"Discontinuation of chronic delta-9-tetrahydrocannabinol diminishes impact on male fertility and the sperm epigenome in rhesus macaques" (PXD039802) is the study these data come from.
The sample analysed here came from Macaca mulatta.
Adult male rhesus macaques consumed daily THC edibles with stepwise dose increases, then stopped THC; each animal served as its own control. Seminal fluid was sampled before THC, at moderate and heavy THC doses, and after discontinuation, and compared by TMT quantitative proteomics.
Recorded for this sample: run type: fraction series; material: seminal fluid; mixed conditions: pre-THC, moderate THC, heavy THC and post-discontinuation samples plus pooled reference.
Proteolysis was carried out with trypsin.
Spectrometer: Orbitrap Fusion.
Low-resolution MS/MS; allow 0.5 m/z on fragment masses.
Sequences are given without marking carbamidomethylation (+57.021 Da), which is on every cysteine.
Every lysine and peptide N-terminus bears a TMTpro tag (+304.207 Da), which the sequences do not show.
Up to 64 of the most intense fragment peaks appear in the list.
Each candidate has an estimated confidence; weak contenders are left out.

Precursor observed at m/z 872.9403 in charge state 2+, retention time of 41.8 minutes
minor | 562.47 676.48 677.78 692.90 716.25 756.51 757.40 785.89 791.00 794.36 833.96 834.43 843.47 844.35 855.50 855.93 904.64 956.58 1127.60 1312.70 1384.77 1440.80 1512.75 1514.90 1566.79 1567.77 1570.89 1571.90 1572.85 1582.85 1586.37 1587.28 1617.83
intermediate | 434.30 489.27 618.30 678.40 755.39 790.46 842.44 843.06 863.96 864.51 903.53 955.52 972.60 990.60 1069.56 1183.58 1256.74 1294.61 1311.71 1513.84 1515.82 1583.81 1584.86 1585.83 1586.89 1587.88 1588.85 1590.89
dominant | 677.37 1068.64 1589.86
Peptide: EQDLLSHEQEGR
How sure: very strong
Competing matches: nothing close
Modified residues: only the fixed ones
Mass error: -3.0 ppm
Bond coverage: 11 of 11
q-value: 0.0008
Order not fixed by the main ion series: none
Labelled peaks:
- b_1, 434.30
- y_4, 489.27
- b_2, 562.47
- y_5, 618.30
- b_3, 677.37
- b_9^2, 692.90
- y_6, 755.39
- y_6 isotope, 756.51
- b_10^2, 757.40
- b_11^2, 785.89
- b_4, 790.46
- y_7, 842.44
- parent-H2O^2, 863.96
- b_5, 903.53
- b_5 isotope, 904.64
- y_8, 955.52
- y_8 isotope, 956.58
- b_6-H2O, 972.60
- b_6, 990.60
- y_9, 1068.64
- y_9 isotope, 1069.56
- b_7, 1127.60
- y_10, 1183.58
- b_8, 1256.74
- y_11-NH3, 1294.61
- y_11, 1311.71
- y_11 isotope, 1312.70
- b_9, 1384.77
- b_10, 1513.84
- b_10 isotope, 1514.90
- b_11, 1570.89
- b_11 isotope, 1571.90